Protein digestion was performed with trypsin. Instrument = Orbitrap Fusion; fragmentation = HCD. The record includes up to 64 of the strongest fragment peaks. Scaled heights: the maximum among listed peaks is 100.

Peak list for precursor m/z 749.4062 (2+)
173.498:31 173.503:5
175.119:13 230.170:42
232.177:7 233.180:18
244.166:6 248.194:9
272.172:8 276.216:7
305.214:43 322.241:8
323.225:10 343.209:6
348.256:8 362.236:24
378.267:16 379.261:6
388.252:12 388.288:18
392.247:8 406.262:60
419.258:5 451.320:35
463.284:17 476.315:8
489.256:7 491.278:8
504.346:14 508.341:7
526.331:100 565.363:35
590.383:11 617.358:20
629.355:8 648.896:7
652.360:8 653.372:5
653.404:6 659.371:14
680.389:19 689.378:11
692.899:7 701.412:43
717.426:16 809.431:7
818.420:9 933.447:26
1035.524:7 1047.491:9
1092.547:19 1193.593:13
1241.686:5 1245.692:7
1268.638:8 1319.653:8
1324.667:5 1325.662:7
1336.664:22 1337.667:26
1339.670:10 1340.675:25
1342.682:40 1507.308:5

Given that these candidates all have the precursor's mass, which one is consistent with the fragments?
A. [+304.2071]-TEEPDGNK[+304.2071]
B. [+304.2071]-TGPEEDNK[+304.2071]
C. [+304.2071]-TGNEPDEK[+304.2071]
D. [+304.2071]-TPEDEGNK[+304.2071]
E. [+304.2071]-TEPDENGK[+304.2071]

Result: B, [+304.2071]-TGPEEDNK[+304.2071]. The b and y ions that match come to 6 for A, 12 for B, 6 for C, 6 for D and 5 for E.

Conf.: firm, 99%
Interpreted peaks:
ion	m/z
b1	406.262
whole tag	305.214
y1	451.320
y2	565.363
b6	933.447
y3	680.389
y7	1092.547
b2	463.284
a1	378.267
b4	689.378
b5	818.420
b7	1047.491
y4	809.431
y6	1035.524